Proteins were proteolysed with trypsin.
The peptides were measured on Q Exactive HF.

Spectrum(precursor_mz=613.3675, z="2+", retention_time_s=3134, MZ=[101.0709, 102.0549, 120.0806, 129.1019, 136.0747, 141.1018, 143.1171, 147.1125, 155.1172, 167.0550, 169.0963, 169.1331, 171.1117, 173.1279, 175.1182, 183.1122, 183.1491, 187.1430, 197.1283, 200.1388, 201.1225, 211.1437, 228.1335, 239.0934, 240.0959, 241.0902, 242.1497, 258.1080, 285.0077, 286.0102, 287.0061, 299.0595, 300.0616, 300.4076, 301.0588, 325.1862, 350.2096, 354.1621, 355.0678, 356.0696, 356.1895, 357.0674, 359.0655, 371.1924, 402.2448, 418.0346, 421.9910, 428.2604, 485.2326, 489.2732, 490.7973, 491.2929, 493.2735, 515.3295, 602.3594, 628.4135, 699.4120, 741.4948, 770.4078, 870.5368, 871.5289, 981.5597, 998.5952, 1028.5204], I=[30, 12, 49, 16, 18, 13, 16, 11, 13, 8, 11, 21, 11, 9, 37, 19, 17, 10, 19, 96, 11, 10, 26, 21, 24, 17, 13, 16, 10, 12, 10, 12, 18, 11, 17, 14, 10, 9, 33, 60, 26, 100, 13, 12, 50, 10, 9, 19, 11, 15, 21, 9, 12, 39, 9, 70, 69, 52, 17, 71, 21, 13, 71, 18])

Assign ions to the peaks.
101.0709 → Imm-Q
102.0549 → Imm-E
175.1182 → y1
200.1388 → a2
228.1335 → b2
242.1497 → int IGA
356.1895 → b3
371.1924 → int LQE
402.2448 → y4
485.2326 → b4
490.7973 → y9-18^2
491.2929 → y9-17^2
515.3295 → y5
628.4135 → y6
741.4948 → y7
870.5368 → y8
981.5597 → y9-17
998.5952 → y9

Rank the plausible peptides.
NLQEILIGAVR
ID confidence: near certain

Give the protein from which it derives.
Epidermal growth factor receptor (Egfr, Q01279), residues 139 to 149.

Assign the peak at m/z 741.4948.
m/z 741.4948 is labelled y7, which refers to the last 7 residues (ILIGAVR), charge 1+.

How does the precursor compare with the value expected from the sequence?
The m/z should be 613.3668 in theory, so the error is +1.2 ppm.